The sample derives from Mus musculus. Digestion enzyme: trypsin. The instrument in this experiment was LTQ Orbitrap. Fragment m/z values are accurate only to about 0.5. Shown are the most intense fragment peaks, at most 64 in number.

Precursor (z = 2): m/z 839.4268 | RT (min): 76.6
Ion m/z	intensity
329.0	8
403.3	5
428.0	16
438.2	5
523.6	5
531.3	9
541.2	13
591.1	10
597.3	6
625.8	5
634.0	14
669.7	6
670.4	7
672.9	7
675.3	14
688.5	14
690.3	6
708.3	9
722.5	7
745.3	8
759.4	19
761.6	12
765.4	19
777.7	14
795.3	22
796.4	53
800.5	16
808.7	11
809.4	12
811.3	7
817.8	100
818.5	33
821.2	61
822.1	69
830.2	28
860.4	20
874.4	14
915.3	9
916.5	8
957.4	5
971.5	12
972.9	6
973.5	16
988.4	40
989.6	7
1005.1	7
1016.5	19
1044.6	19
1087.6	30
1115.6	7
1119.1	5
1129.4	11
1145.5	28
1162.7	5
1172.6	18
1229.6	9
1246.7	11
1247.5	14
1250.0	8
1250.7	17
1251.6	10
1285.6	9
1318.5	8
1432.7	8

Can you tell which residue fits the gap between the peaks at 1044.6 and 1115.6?
The separation is 71.0, consistent with alanine (A) at residue mass 71.0.

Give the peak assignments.
403.3 -> y3; 531.3 -> y4; 745.3 -> y6; 860.4 -> y7; 973.5 -> y8; 1044.6 -> y9; 1115.6 -> y10; 1172.6 -> y11; 1285.6 -> y12; 818.5 -> b8; 915.3 -> b9-H2O; 1016.5 -> b10-H2O; 1129.4 -> b11-H2O; 830.2 -> p-H2O^2+

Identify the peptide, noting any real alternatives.
1) NYDIGAALDTIQYSK[Label:13C(6)]: very strong, 99%